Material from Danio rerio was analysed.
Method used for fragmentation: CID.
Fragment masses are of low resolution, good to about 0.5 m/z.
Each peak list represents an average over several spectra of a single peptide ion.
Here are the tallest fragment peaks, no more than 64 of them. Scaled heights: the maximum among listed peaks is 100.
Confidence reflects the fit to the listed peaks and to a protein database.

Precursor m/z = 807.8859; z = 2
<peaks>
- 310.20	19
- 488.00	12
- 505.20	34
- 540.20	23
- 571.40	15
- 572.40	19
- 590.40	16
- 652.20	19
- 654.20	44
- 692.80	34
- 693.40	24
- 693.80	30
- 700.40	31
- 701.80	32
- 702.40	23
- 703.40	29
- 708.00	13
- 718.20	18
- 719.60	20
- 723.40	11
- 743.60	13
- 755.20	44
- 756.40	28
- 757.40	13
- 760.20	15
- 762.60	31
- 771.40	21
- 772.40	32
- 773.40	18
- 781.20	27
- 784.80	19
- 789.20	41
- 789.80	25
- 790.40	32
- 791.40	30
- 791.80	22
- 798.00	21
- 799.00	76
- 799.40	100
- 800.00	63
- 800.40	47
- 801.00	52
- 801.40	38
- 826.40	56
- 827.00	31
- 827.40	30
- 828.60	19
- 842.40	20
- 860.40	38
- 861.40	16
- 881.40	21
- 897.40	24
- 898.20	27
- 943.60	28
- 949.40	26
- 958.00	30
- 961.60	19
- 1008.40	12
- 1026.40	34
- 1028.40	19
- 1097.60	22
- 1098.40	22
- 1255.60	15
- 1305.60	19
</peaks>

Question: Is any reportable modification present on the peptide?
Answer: No modifications to list.

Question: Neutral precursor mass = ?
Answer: Subtract 1.00728 from the m/z and multiply the result by 2: 1613.757 Da.

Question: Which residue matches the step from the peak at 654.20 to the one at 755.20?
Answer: The spacing comes out at 101.00. That corresponds to threonine (T), residue mass 101.05.

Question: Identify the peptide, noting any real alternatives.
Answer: VLFGTAEAATNDDYK (prob. 0.99)

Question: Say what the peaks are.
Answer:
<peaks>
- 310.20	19 y2
- 488.00	12 unassigned
- 505.20	34 unassigned
- 540.20	23 y4
- 571.40	15 unassigned
- 572.40	19 unassigned
- 590.40	16 unassigned
- 652.20	19 unassigned
- 654.20	44 y5
- 692.80	34 unassigned
- 693.40	24 unassigned
- 693.80	30 unassigned
- 700.40	31 unassigned
- 701.80	32 y13++
- 702.40	23 unassigned
- 703.40	29 unassigned
- 708.00	13 unassigned
- 718.20	18 b7
- 719.60	20 unassigned
- 723.40	11 unassigned
- 743.60	13 unassigned
- 755.20	44 y6
- 756.40	28 unassigned
- 757.40	13 unassigned
- 760.20	15 unassigned
- 762.60	31 unassigned
- 771.40	21 b8-H2O
- 772.40	32 unassigned
- 773.40	18 unassigned
- 781.20	27 unassigned
- 784.80	19 unassigned
- 789.20	41 unassigned
- 789.80	25 unassigned
- 790.40	32 unassigned
- 791.40	30 unassigned
- 791.80	22 unassigned
- 798.00	21 unassigned
- 799.00	76 parent-H2O++
- 799.40	100 unassigned
- 800.00	63 unassigned
- 800.40	47 unassigned
- 801.00	52 unassigned
- 801.40	38 unassigned
- 826.40	56 y7
- 827.00	31 unassigned
- 827.40	30 unassigned
- 828.60	19 unassigned
- 842.40	20 b9-H2O
- 860.40	38 b9
- 861.40	16 b9 13C
- 881.40	21 unassigned
- 897.40	24 y8
- 898.20	27 unassigned
- 943.60	28 unassigned
- 949.40	26 unassigned
- 958.00	30 unassigned
- 961.60	19 unassigned
- 1008.40	12 y9-H2O
- 1026.40	34 y9
- 1028.40	19 unassigned
- 1097.60	22 unassigned
- 1098.40	22 unassigned
- 1255.60	15 y12
- 1305.60	19 b13
</peaks>

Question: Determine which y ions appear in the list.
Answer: y2, y4, y5, y6, y7, y8, y9, y12 and y13.

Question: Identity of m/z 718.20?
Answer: m/z 718.20 corresponds to b7, i.e. the first 7 residues (VLFGTAE), charge 1+.

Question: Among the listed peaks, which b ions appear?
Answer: b7, b9 and b13.